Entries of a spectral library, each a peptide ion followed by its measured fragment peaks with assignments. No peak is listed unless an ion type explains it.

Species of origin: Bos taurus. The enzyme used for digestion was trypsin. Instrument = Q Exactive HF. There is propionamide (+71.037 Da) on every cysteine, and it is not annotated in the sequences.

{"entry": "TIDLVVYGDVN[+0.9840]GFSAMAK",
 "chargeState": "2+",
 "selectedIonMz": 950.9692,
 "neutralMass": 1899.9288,
 "data": [[136.075,86.2,"imm. Y"],[147.113,61.8,"y(1)"],[187.144,37.5,"a(2)"],[201.123,69.8,"y(2)-NH3"],[215.139,51.8,"b(2)"],[330.165,100.0,"b(3)"],[443.244,46.9,"b(4)"],[524.308,39.6,"b(5)-H2O"],[542.318,50.2,"b(5)"],[711.338,54.9,"y(7)"],[826.381,72.8,"y(8)"],[1097.495,68.0,"y(11)"],[1260.558,85.1,"y(12)"],[1359.614,70.3,"y(13)"]]}
Match confidence: almost certain